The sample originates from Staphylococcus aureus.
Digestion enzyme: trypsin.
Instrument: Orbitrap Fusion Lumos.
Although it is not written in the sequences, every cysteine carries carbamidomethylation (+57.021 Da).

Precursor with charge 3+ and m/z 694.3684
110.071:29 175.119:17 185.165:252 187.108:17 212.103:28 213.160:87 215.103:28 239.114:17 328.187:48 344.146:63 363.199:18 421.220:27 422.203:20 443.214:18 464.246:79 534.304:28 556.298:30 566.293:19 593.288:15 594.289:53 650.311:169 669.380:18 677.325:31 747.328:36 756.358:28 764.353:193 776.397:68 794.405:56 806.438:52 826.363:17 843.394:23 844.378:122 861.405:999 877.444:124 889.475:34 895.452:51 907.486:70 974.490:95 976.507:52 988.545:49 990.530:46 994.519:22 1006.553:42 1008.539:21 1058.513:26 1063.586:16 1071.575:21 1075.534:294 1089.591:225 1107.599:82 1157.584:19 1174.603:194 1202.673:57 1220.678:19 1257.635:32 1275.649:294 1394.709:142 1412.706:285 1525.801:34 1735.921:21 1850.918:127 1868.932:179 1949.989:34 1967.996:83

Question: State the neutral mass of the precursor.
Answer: With 1.00728 as the proton mass, (m/z − 1.00728) × 3 = 2080.083 Da.

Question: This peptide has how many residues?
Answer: Residue count: 19.

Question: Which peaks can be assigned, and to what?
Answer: y1 +R (175.119) | y3 +ST (363.199) | y4 +T (464.246) | y5 +E (593.288) | y6 +G (650.311) | y7 +N (764.353) | y8 +P (861.405) | y9 +L (974.490) | y10 +T (1075.534) | y11 +V (1174.603) | y12 +T (1275.649) | y13 +H (1412.706) | y14 +I (1525.801) | y17 +DVE (1868.932) | y18 +V (1967.996) | b2 +IV (213.160) | b3 +D (328.187) | b5 +VE (556.298) | b6 +I (669.380) | b7 +H (806.438) | b8 +T (907.486) | b9 +V (1006.553) | b10 +T (1107.599) | b11 +L (1220.678) | y7-NH3 (747.328) | y8-H2O (843.394) | y8-NH3 (844.378) | y8-H2O^2 (422.203) | y10-NH3 (1058.513) | y11-NH3 (1157.584) | y12-H2O (1257.635) | y13-H2O (1394.709) | y17-H2O (1850.918) | y18-H2O (1949.989) | b8-H2O (889.475) | b9-H2O (988.545) | b10-H2O (1089.591) | b11-H2O (1202.673) | a2 (185.165) | VD-CO internal (187.108) | PN internal (212.103) | VD internal (215.103) | HT internal (239.114) | DVE internal (344.146) | VDVE internal (443.214) | imm. H (110.071)

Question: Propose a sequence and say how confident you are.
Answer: IVDVEIHTVTLPNGETSTR
Estimated probability: 99%
Other contenders: none found